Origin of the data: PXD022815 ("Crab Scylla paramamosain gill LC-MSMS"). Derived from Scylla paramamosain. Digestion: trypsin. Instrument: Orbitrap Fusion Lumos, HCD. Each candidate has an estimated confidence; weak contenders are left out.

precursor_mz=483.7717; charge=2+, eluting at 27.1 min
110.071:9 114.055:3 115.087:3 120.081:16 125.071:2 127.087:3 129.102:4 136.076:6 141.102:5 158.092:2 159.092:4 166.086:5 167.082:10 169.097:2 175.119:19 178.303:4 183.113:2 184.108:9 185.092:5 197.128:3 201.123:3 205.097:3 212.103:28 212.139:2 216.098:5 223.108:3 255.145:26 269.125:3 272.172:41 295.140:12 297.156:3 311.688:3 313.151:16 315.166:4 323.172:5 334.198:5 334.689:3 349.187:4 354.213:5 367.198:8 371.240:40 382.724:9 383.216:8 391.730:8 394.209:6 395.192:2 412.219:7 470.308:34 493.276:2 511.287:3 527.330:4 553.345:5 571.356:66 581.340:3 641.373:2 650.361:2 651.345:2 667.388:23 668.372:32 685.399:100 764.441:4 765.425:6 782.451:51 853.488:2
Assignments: 114.055 -> b(1), 141.102 -> AP-CO internal, 158.092 -> y(1)-NH3, 167.082 -> b(2)-H2O, 169.097 -> AP internal, 175.119 -> y(1), 183.113 -> TV-H2O internal, 184.108 -> PN-CO internal, 185.092 -> b(2), 197.128 -> VP internal, 201.123 -> TV internal, 212.103 -> PN internal, 216.098 -> NT internal, 255.145 -> y(2)-NH3, 272.172 -> y(2), 295.140 -> PNT-H2O internal, 297.156 -> NTV-H2O internal, 313.151 -> PNT internal, 315.166 -> NTV internal, 334.198 -> y(6)-H2O++, 334.689 -> y(6)-NH3++, 354.213 -> y(3)-NH3, 371.240 -> y(3), 382.724 -> y(7)-H2O++, 383.216 -> y(7)-NH3++, 391.730 -> y(7)++, 412.219 -> PNTV internal, 470.308 -> y(4), 511.287 -> PNTVV internal, 553.345 -> y(5)-H2O, 571.356 -> y(5), 667.388 -> y(6)-H2O, 668.372 -> y(6)-NH3, 685.399 -> y(6), 764.441 -> y(7)-H2O, 765.425 -> y(7)-NH3, 782.451 -> y(7), 853.488 -> y(8)
Peptide candidates: {"(+42.01)-AAPNTVVPR": "99%"}
Modifications: acetylation on the N-terminus; Formula: C42H71N13O13; Intensity explained: 85%; Bond coverage: 8 of 8; Taxon: Scylla paramamosain; Stretches of unproven order: none